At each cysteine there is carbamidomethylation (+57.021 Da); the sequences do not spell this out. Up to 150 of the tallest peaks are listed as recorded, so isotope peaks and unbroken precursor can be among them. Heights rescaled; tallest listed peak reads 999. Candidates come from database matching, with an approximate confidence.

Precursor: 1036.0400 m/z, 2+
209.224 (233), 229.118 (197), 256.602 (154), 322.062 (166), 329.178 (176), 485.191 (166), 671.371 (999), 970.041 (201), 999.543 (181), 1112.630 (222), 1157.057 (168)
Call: IDSQWTDLLTNIPAVQEK (low, 60%); alternatively other (low, 40%)
Precursor neutral mass: 2070.065 Da
Peak labels:
229.12	b2
671.37	y6
999.54	y9
1112.63	y10

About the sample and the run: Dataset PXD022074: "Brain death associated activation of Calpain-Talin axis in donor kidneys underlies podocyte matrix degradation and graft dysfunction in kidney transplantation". The specimen is from Homo sapiens. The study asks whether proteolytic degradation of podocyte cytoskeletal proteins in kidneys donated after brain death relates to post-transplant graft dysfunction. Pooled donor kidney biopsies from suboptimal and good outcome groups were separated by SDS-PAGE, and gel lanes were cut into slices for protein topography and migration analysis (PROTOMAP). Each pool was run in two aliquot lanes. Experimental condition: run type: fraction series; material: kidney cortex biopsy, pooled; fraction: gel slice 02. Cleavage enzyme: trypsin. Recorded on Q Exactive HF.